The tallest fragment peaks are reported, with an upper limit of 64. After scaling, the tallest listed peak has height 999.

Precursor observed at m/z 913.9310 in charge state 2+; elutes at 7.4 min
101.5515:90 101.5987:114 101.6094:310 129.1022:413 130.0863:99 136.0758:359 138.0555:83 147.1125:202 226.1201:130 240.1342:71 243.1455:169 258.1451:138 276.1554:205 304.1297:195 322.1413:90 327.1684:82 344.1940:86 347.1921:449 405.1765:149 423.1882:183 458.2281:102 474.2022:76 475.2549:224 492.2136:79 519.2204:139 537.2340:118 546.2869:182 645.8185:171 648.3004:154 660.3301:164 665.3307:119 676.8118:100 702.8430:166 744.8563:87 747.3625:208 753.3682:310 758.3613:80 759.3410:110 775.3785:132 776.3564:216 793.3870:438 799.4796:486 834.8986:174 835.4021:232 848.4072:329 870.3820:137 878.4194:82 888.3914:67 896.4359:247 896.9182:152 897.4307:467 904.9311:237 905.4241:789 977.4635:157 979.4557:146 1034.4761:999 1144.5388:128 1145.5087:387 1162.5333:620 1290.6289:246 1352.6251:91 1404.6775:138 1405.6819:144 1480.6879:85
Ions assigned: y10 (1034.48) | p-NH3++ (905.42) | y11 (1162.53) | y3 (347.19) | b7 (793.39) | y1-H2O (129.10) | y11-NH3 (1145.51) | imm Y (136.08) | y8 (848.41) | y14++ (753.37) | y12 (1290.63) | p-H2O++ (904.93) | y15++ iso1 (835.40) | y4 (475.25) | b15++ (776.36) | y7 (747.36) | y2 (276.16) | y1 (147.11) | b3-H2O (304.13) | b4 (423.19) | y5 (546.29) | y15++ (834.90) | y12++ (645.82) | internal NK (243.15) | y13++ (702.84) | y6 (660.33) | y9 (977.46) | b6-NH3 (648.30) | b4-H2O (405.18) | b9 (979.46) | y13 iso1 (1405.68) | b5-H2O (519.22) | y2-H2O (258.15) | y13 (1404.68) | b7-H2O (775.38) | y11-H2O (1144.54) | b6 (665.33) | b5 (537.23) | y4-NH3 (458.23) | b13++ (676.81) | y1-NH3 (130.09) | b13 (1352.63) | b3 (322.14) | y14-NH3++ (744.86) | internal TNK (344.19) | b14 (1480.69) | y16++ (878.42)
Assignment: ASYTNKQGETSNAQAEK (prob. 0.99)
Source protein: Organic solvent tolerance-like N-terminal domain-containing protein (Amuc_0678, B2UPY0)
Residues: 232-248
Organism: Akkermansia muciniphila

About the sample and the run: The sample under study is from Akkermansia muciniphila ATCC BAA-835. Recorded for this sample: strain: MucT (ATCC BAA-835); material: cells; medium: basal medium; treatment: vehicle control; time: 12 h. Digestion: trypsin. How were the spectra acquired? On Orbitrap Exploris 480, using HCD.